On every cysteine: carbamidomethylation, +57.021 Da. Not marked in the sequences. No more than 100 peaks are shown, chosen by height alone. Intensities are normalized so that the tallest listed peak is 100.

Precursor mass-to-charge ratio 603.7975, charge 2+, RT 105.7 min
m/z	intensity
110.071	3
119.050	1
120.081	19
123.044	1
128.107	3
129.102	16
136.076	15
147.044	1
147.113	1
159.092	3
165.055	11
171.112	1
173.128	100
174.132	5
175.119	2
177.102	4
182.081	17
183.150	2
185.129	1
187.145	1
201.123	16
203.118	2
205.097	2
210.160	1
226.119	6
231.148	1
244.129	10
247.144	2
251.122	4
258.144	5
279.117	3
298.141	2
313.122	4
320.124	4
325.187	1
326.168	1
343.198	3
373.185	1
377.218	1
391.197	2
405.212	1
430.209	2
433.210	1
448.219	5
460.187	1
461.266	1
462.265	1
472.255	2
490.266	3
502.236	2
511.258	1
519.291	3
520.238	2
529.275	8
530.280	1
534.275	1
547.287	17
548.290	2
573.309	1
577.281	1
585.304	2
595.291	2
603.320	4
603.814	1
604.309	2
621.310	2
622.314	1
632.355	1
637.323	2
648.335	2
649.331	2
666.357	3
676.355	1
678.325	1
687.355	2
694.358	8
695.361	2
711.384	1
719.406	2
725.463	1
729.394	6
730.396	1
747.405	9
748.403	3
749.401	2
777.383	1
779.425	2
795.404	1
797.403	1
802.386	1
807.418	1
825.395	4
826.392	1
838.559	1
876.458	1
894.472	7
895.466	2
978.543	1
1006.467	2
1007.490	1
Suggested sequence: SLGFDKVFMY
P(correct): 0.99
Elemental formula: C58H83N11O15S
Monoisotopic mass: 1205.5791 Da
Mass error: +1.1 ppm
Matched intensity: 63%
Bond coverage: 8 of 9
Protein: Uromodulin (UMOD, P07911)
Organism: Homo sapiens
Fragment annotation: 182.081 (y1) | 313.122 (y2) | 460.187 (y3) | 687.355 (y5) | 802.386 (y6) | 1006.467 (y8) | 201.123 (b2) | 258.144 (b3) | 405.212 (b4) | 520.238 (b5) | 648.335 (b6) | 747.405 (b7) | 894.472 (b8) | 729.394 (b7-H2O) | 876.458 (b8-H2O) | 173.128 (a2) | 377.218 (a4) | 719.406 (a7) | 171.112 (internal-LG) | 177.102 (internal-GF-CO) | 205.097 (internal-GF) | 244.129 (internal-DK) | 247.144 (internal-VF) | 251.122 (internal-FM-CO) | 279.117 (internal-FM) | 320.124 (internal-GFD) | 343.198 (internal-DKV) | 391.197 (internal-FDK) | 433.210 (internal-LGFD) | 448.219 (internal-GFDK) | 490.266 (internal-FDKV) | 120.081 (imm F) | 136.076 (imm Y) | 174.132 (a2 M+1) | 730.396 (b7-H2O M+1) | 748.403 (b7 M+1) | 749.401 (b7 M+2)

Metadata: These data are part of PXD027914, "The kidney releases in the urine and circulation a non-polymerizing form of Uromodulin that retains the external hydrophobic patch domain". In terms of species, the sample is from Homo sapiens. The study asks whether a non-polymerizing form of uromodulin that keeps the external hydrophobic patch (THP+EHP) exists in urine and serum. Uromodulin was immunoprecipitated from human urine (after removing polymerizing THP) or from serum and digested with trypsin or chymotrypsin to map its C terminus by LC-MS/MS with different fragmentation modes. Conditions of this sample: material: urine; method: Orbitrap Exploris 480, FAIMS 3 compensation voltages, 180 min gradient. For digestion, trypsin was used. MS2 fragmentation method: HCD.